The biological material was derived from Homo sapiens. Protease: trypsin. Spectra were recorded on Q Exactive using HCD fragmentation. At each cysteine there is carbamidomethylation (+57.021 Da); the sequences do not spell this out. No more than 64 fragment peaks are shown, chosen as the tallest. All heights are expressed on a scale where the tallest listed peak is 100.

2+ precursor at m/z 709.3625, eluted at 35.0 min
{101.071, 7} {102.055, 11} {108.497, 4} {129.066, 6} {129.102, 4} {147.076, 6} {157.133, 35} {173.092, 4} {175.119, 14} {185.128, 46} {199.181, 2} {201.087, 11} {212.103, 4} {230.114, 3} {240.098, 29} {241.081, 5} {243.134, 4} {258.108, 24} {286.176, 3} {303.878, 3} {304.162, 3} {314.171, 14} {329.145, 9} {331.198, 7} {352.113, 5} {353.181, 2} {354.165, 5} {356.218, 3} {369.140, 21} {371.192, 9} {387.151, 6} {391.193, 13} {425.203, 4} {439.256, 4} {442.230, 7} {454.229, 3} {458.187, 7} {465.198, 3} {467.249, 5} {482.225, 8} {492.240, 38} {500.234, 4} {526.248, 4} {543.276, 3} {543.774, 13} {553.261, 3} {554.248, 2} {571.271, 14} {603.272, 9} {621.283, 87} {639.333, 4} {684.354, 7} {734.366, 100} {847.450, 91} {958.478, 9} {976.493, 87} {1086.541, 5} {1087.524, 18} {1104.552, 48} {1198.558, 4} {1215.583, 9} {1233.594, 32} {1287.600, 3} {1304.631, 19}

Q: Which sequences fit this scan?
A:
- LAEQELIETSER: 0.99

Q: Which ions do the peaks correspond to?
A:
175.119	y1
304.162	y2
391.193	y3
492.240	y4
621.283	y5
734.366	y6
847.450	y7
976.493	y8
1104.552	y9
1233.594	y10
1304.631	y11
185.128	b2
314.171	b3
442.230	b4
571.271	b5
684.354	b6
603.272	y5-H2O
958.478	y8-H2O
1086.541	y9-H2O
1087.524	y9-NH3
543.774	y9-H2O++
1215.583	y10-H2O
1287.600	y11-NH3
425.203	b4-NH3
553.261	b5-H2O
554.248	b5-NH3
157.133	a2
286.176	a3
543.276	a5
173.092	internal AE-CO
201.087	internal AE
230.114	internal EQ-CO
240.098	internal EQ-H2O
243.134	internal EL
258.108	internal EQ
329.145	internal AEQ
353.181	internal QEL-H2O
356.218	internal ELI
369.140	internal EQE-H2O
371.192	internal QEL
387.151	internal EQE
458.187	internal AEQE
500.234	internal EQEL
101.071	imm(Q)
102.055	imm(E)

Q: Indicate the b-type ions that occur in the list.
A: b2, b3, b4, b5 and b6.